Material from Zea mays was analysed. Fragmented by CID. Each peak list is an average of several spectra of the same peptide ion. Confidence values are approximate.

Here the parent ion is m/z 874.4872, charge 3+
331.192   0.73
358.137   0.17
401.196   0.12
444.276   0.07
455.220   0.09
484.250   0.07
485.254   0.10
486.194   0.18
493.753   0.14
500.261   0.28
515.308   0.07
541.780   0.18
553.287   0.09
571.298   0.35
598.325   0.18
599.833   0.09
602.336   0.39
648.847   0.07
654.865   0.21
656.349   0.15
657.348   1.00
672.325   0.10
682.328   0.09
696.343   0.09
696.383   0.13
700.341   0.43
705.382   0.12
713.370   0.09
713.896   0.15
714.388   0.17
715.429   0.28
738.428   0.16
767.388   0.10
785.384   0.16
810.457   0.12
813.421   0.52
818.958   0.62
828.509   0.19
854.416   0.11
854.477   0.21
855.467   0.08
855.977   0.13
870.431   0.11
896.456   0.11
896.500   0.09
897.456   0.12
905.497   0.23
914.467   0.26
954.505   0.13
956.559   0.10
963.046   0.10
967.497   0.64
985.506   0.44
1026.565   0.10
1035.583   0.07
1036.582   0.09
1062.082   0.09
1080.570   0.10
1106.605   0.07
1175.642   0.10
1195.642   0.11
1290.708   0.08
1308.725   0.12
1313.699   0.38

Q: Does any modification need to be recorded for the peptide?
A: None.

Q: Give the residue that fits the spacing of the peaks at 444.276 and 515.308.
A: The gap equals 71.032 and corresponds to alanine (A), which has a residue mass of 71.037.

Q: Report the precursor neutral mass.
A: Using (m/z − 1.00728) × 3, the mass is 2620.440 Da.

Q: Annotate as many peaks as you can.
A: {"331.192": "y3", "444.276": "y4", "515.308": "y5", "602.336": "y6", "715.429": "y7", "828.509": "y8", "956.559": "y9", "1313.699": "y12", "657.348": "y12^2", "713.896": "y13^2", "818.958": "y15^2", "854.477": "y16^2", "401.196": "b4", "500.261": "b5", "571.298": "b6", "700.341": "b7", "813.421": "b8", "914.467": "b9", "985.506": "b10", "1195.642": "b12", "1308.725": "b13", "648.847": "y12-NH3^2", "705.382": "y13-NH3^2", "810.457": "y15-NH3^2", "896.500": "y17-NH3^2", "553.287": "b6-H2O", "682.328": "b7-H2O", "896.456": "b9-H2O", "967.497": "b10-H2O", "1290.708": "b13-H2O", "358.137": "int. PME", "486.194": "int. PMEQ", "714.388": "y13^2+i", "897.456": "b9-H2O+i"}

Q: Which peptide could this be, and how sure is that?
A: TVEAVAEITAPLLPMEQLLSAIPSK (almost certain)

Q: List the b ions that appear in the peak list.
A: b4, b5, b6, b7, b8, b9, b10, b12 and b13.

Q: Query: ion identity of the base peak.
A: The peak at m/z 657.348 is the ion y12^2, which here means the last 12 residues (PMEQLLSAIPSK), charge 2+.

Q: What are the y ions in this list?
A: y3, y4, y5, y6, y7, y8, y9, y12, y13, y15 and y16.